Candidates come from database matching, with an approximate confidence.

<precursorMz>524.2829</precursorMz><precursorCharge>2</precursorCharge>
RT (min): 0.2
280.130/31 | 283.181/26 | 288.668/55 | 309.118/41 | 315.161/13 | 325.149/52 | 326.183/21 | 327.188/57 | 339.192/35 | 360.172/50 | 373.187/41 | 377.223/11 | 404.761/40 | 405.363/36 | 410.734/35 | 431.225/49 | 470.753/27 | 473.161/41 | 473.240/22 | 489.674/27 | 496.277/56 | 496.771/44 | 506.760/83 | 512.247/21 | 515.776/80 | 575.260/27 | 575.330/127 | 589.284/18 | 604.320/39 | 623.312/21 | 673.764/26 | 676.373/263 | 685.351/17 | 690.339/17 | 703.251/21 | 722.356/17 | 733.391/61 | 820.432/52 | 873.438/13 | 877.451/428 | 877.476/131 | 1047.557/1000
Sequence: GIGSGTGKTGGR
Chance of being right: 99%
Theoretical neutral mass: 1046.5469 Da
Error: +4.2 ppm
Share of listed intensity explained: 65%
Bonds covered: 6 of 11
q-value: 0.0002
Protein match: Large ribosomal subunit protein uL15 (rplO, Q57CS7)
Location: 22-33
Fragment ions:
ion	m/z
y6	575.330
y7	676.373
y8	733.391
y9	820.432
y10	877.451
b4	315.161
b6	473.240
b11	873.438
y4-NH3	373.187
b7-H2O	512.247
prec-NH3(2+)	515.776
prec	1047.557

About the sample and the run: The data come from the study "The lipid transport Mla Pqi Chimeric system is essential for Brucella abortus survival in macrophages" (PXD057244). Sample origin: Brucella abortus. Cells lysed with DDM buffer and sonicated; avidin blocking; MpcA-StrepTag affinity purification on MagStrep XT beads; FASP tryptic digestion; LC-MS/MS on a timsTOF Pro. The proteins underwent trypsin digestion. For these measurements the instrument was timsTOF Pro.